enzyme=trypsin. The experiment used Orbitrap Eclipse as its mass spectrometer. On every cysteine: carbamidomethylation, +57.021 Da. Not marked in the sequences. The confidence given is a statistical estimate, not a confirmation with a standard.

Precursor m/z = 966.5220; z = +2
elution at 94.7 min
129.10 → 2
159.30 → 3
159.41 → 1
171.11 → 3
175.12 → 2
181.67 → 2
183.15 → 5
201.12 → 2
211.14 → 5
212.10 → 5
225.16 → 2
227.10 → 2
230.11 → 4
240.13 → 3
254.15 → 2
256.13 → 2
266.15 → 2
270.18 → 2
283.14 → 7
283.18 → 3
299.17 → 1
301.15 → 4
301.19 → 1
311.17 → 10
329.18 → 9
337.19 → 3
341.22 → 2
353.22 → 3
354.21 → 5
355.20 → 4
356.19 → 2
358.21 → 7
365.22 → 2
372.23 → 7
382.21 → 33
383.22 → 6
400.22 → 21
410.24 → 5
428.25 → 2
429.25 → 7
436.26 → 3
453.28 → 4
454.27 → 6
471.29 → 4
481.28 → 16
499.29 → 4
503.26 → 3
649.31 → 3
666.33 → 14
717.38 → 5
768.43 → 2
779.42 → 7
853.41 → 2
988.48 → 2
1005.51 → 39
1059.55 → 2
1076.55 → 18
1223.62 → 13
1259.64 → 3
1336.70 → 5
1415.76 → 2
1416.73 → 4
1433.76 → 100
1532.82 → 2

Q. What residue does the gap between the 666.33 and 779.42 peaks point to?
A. It works out to 113.09, which fits leucine or isoleucine (L/I) (residue mass 113.08).

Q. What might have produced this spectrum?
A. AGTVAVPLFAPELPGHAER
Chance of being right: 0.99
Also possible: nothing close

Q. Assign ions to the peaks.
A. [(171.11, "internal VA"), (175.12, "y1"), (183.15, "internal PL-CO"), (201.12, "internal TV"), (211.14, "internal PL"), (212.10, "b3-H2O"), (227.10, "internal PE"), (230.11, "b3"), (270.18, "internal VAV"), (301.19, "a4"), (311.17, "b4-H2O"), (329.18, "b4"), (358.21, "internal PLF"), (372.23, "a5"), (382.21, "b5-H2O"), (400.22, "b5"), (429.25, "internal PLFA"), (471.29, "a6"), (481.28, "b6-H2O"), (499.29, "b6"), (503.26, "y9++"), (649.31, "y6-NH3"), (666.33, "y6"), (717.38, "y13++"), (779.42, "y7"), (988.48, "y9-NH3"), (1005.51, "y9"), (1076.55, "y10"), (1223.62, "y11"), (1336.70, "y12"), (1416.73, "y13-NH3"), (1433.76, "y13"), (1532.82, "y14")]

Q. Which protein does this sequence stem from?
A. Acyl-AMP synthetase (fadD31, I6Y7V6), residues 115 to 133.

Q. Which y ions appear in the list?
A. y1, y6, y7, y9, y10, y11, y12, y13 and y14.